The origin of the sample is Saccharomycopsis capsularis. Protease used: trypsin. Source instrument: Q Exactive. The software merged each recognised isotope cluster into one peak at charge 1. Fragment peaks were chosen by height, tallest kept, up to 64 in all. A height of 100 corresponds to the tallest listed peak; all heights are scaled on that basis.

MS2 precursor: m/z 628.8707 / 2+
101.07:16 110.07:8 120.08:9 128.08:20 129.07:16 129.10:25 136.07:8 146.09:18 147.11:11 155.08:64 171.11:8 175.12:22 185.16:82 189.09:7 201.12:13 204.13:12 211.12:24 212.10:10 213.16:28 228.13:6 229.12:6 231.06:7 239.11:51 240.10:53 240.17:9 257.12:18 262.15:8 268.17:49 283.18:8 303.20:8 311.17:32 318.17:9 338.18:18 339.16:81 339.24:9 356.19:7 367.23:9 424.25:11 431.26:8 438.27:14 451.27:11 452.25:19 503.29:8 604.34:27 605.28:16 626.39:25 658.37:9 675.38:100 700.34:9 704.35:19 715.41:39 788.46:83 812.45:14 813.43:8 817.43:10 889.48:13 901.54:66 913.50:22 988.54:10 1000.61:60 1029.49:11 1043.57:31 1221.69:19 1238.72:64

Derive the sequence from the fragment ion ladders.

The 2+ precursor ion, m/z 628.8707, has neutral mass 1255.727 Da.

y-ion ladder, read starting at the C-terminus, from H2O plus a proton (19.018):
y1 175.12: +156.10 = R
y2 262.15: +87.03 = S
y4 503.29: +241.14 = a gap consistent with L/I + Q
y5 604.34: +101.05 = T
y6 675.38: +71.04 = A
y7 788.46: +113.08 = L/I
y8 901.54: +113.08 = L/I
y9 1000.61: +99.07 = V
Last y ion to MH+: 256.12 = perhaps Q + Q

b series, N-terminal residue first, counted from a proton (1.007):
b2 257.12: +256.11 = perhaps Q + Q
b3 356.19: +99.07 = V

Together the steps give [gap 256.11]VLLAT[gap 241.14]SR, with each open stretch written as its mass. I and L are not distinguished.

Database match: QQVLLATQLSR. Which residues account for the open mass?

QQ weighs 256.117, for the gap of 256.11.
QL weighs 241.143, for the gap of 241.14.
The peptide's calculated mass is 1255.725 Da.

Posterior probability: 99%
Ions assigned: 675.38 [y6], 788.46 [y7], 185.16 [internal VL-CO], 339.16 [b3-NH3], 901.54 [y8], 1000.61 [y9], 240.10 [b2-NH3], 239.11 [b2-H2O], 213.16 [internal VL], 604.34 [y5], 175.12 [y1], 452.25 [b4-NH3], 257.12 [b2], 338.18 [b3-H2O], 101.07 [a1], 201.12 [internal LS], 451.27 [b4-H2O], 262.15 [y2], 503.29 [y4], 356.19 [b3], 228.13 [internal QV]